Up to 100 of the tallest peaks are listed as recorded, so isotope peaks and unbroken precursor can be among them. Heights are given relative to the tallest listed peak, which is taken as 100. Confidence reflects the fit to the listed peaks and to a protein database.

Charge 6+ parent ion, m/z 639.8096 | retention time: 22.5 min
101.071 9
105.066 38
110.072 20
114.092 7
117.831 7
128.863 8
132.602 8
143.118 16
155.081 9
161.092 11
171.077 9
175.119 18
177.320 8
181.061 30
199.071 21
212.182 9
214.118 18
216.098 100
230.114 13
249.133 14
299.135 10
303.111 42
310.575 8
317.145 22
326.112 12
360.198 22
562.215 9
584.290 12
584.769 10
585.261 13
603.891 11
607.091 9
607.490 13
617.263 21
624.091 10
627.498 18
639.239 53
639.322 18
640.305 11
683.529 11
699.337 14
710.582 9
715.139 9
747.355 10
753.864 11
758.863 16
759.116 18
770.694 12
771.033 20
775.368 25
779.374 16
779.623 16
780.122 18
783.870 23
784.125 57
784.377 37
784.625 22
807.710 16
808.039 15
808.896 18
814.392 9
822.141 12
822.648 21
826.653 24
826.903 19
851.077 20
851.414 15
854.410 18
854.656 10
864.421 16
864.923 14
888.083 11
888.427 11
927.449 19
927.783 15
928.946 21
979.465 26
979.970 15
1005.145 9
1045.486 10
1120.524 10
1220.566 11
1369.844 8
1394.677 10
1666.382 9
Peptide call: SQTSQAVTGGHTQIQAGSHTETVEQDRSQTVSHGGAR [90%]
Modifications: none | Formula: C153H249N55O61 | Calculated monoisotopic mass: 3832.8073 Da | Matched intensity: 35% | Backbone bonds with an ion: 13 of 36 | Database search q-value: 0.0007 | Protein match: Cornulin (CRNN, Q9UBG3) | Location: 336-372 | Organism: Homo sapiens | Precursor neutral mass: 3832.814 Da | Order not fixed by the main ion series: S1-Q2, S4-H11, T12-Q13, I14-Q15, A16-G17, S18-H19, T22-V31, G34-A36
Peak labels: b(2)+ at 216.098, y(18)++ at 979.465, y(4)+ at 360.198, b(3)+ at 317.145, b(2)-NH3+ at 199.071, y(17)++ at 928.946, y(22)+++ 13C at 771.033, y(24)+++ at 851.077, immonium H at 110.072, y(26)+++ at 927.449, b(17)++ at 826.903, y(1)+ at 175.119, y(16)++ at 864.421, y(24)+++ 13C at 851.414, y(18)++ 13C at 979.970, y(26)+++ 13C at 927.783, y(16)++ 13C at 864.923, y(5)++ at 249.133, b(6)-H2O+ at 585.261, y(6)+ at 584.290, y(22)+++ at 770.694, b(15)-H2O++ at 753.864, b(36)+++ at 1220.566, b(21)-NH3++ at 1045.486, b(3)-H2O+ at 299.135, immonium Q at 101.071

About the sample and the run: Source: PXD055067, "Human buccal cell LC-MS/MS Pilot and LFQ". Taxonomy: Homo sapiens. Sample details: material: buccal epithelial cells; clinical group: schizophrenia. The protease here was trypsin. The peptide ions were fragmented by HCD; the mass spectrometer was Q Exactive HF-X.